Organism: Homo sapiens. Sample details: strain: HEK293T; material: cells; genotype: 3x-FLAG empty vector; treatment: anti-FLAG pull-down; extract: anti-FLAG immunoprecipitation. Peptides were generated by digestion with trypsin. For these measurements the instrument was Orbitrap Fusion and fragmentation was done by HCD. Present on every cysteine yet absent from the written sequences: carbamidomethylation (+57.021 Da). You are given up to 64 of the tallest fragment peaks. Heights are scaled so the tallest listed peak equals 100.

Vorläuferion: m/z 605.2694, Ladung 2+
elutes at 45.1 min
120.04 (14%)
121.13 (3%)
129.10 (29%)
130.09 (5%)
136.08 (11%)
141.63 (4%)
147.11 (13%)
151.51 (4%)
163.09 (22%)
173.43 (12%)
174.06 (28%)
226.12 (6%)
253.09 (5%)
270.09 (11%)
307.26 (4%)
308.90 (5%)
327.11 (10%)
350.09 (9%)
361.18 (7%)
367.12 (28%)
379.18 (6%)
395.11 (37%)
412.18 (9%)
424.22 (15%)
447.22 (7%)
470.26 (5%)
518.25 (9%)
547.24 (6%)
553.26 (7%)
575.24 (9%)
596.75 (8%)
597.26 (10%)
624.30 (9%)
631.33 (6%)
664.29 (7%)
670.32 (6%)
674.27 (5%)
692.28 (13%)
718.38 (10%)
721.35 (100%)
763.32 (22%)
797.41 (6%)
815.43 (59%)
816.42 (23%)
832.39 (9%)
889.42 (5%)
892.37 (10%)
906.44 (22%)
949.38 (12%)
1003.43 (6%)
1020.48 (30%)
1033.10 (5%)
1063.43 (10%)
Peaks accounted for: 129.10 is y1-H2O | 130.09 is y1-NH3 | 147.11 is y1 | 367.12 is a3 | 395.11 is b3 | 447.22 is y4 | 518.25 is y5 | 596.75 is precursor-NH3(2+) | 664.29 is a6 | 674.27 is b6-H2O | 692.28 is b6 | 718.38 is y7 | 763.32 is b7 | 797.41 is y8-H2O | 815.43 is y8 | 892.37 is b8 | 949.38 is b9 | 1063.43 is b10
Peptide candidates:
1) CN(-17.03)HPSLAEGNK (prob. 75%)
Measured neutral mass: 1208.524 Da